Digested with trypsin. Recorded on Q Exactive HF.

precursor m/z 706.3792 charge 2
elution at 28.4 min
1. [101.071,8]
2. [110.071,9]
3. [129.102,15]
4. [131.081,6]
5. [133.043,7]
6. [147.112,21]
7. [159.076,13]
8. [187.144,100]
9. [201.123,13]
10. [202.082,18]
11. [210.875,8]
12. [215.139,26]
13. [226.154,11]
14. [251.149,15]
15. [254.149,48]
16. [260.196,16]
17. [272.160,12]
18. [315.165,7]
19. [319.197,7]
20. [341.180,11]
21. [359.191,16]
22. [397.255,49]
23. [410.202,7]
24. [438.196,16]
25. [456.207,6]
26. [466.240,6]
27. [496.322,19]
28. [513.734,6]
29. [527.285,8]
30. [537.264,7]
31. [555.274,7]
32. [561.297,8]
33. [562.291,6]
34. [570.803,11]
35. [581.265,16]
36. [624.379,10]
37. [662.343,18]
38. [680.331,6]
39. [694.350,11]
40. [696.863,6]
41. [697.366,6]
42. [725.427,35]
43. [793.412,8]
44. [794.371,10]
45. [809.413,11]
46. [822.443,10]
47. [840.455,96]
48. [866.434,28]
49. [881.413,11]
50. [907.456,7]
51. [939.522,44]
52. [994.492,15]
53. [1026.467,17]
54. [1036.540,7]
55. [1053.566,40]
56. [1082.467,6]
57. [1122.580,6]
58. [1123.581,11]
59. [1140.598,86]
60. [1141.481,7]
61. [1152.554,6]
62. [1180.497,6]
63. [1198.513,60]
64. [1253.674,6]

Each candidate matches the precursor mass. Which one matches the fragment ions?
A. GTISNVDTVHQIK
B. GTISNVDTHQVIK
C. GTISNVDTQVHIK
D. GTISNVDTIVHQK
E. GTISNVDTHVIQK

Answer: C

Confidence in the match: 99%
Interpreted peaks:
mz,ion
101.071,immonium Q
110.071,immonium H
129.102,y1-H2O
131.081,a2
147.112,y1
159.076,b2
201.123,IS internal
202.082,SN internal
251.149,HI internal
254.149,b3-H2O
260.196,y2
272.160,b3
315.165,ISN internal
341.180,b4-H2O
359.191,b4
397.255,y3
456.207,b5-NH3
466.240,TQVH internal
496.322,y4
527.285,y9²⁺
555.274,b6-NH3
562.291,y10-NH3²⁺
570.803,y10²⁺
624.379,y5
697.366,precursor-H2O²⁺
725.427,y6
822.443,y7-H2O
840.455,y7
939.522,y8
1036.540,y9-NH3
1053.566,y9
1122.580,y10-H2O
1140.598,y10
1152.554,b11
1253.674,y11
Probable co-eluting peptide: TLGDC(cam)GFTNQTAK/2 at m/z 706.83, with b2 215.139, y3 319.197, y5 561.297, y6 662.343, y7 809.413, y8 866.434, y9 1026.467, y11 1198.513